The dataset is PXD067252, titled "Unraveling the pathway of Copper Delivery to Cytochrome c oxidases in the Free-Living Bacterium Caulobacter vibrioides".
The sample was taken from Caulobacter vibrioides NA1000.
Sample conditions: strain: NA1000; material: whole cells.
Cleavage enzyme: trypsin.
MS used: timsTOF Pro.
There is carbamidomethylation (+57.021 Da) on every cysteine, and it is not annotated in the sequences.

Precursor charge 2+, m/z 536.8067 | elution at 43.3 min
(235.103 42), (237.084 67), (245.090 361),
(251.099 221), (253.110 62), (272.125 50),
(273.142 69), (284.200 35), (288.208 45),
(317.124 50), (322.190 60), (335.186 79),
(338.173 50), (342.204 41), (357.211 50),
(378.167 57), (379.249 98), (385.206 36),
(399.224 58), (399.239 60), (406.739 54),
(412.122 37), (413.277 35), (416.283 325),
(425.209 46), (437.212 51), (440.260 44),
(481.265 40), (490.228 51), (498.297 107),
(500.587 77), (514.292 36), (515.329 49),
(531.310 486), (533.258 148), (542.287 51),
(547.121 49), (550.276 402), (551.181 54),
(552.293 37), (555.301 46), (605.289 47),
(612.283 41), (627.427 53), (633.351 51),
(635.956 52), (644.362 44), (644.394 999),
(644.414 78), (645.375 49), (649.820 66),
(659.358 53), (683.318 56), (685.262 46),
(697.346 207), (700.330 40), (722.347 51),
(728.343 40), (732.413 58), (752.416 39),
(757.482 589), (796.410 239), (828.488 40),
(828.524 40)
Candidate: D(-h2o)FAIIDVGLK [fairly high, 90%]
Chemical formula: C51H81N11O14
Share of listed intensity explained: 44%
Backbone bonds with an ion: 5 of 9
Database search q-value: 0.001
Protein: 30S ribosomal protein S1 (CCNA_03702, A0A0H3CCW5)
Protein positions: 43-52
Taxon: Caulobacter vibrioides
Precursor neutral mass: 1071.599 Da
Order not fixed by the main ion series: D1-F2, V7-K10
Labelled peaks:
| m/z | ion |
|---|---|
| 245.09 | b2 |
| 379.25 | y7++ |
| 385.21 | int(IDVG) |
| 416.28 | y4 |
| 514.29 | y5-NH3 |
| 531.31 | y5 |
| 542.29 | b5 |
| 644.39 | y6 |
| 757.48 | y7 |
| 828.52 | y8 |